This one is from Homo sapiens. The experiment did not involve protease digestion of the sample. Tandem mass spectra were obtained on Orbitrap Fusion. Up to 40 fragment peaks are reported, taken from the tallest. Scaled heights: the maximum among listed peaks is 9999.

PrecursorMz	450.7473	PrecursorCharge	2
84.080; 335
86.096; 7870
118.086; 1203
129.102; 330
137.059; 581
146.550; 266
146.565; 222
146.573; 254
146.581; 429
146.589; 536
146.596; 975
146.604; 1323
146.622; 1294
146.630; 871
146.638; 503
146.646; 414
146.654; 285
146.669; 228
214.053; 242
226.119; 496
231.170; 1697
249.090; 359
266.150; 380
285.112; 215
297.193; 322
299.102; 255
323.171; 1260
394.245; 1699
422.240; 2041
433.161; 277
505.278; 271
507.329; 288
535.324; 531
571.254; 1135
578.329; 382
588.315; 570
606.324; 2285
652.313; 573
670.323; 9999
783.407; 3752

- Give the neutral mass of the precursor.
  Computed: 899.480 Da. Method: (m/z − 1.00728) × 2.

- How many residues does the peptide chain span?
  Its length is 9 residues.

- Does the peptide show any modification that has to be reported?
  Yes; oxidation on M2.

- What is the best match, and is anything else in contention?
  * TM[Oxidation]PPAGVIV (98%)

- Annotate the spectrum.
  immonium L/I = 86.096, y1+ = 118.086, internal-PAG = 226.119, y2+ = 231.170, b2+ = 249.090, internal-PPA = 266.150, internal-PPAG = 323.171, internal-PPAGV = 422.240, internal-PPAGVI = 535.324, b6+ = 571.254, b7-CH4SO+ = 606.324, b7-H2O+ = 652.313, b7+ = 670.323, b8+ = 783.407

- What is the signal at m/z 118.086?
  Peak at m/z 118.086, assigned y1+: the last residue (V), charge 1+.

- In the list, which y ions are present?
  y1 and y2.